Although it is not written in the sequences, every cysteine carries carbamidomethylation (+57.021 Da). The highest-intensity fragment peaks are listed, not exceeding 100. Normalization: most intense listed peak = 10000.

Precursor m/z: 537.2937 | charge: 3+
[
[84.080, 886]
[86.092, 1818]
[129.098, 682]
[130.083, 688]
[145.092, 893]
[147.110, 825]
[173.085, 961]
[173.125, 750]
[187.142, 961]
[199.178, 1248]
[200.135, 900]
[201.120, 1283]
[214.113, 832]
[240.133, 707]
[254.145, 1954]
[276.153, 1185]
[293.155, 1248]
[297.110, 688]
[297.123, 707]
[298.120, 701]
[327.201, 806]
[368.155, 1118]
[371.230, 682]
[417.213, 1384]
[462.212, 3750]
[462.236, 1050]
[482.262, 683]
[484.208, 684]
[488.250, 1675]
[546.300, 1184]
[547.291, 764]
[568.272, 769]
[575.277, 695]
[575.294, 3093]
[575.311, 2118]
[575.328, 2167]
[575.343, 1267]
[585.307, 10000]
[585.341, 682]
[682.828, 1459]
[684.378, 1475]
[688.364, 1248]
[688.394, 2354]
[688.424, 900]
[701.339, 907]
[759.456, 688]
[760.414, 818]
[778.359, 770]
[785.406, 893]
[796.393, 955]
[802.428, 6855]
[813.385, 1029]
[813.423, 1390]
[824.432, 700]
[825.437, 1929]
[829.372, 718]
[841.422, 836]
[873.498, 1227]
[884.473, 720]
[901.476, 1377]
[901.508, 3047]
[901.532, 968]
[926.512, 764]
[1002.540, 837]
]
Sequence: LAQQGSDLIVPAGGQR 0.90
Elemental formula: C68H116N22O23; Calculated mass: 1608.8584 Da; Backbone bonds with an ion: 6 of 15; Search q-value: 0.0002; From protein: Arfaptin-1 (ARFIP1, P53367); Position in protein: 88-103; Taxon: Homo sapiens; Neutral mass: 1608.859 Da
Marked peaks:
417.213: y4+
488.250: y5+ +A
293.155: y6++ +P
684.378: y7+ +V
585.307: b6+
813.423: b8+ +DL
926.512: b9+ +I
568.272: b6-NH3+
796.393: b8-NH3+

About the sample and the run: The sample derives from Homo sapiens. Recorded for this sample: strain: 201B7 induced pluripotent stem cell line (passage 32); material: cell lysate tryptic digest. Enzymatic digestion was performed using trypsin. Which instrument? TripleTOF 5600.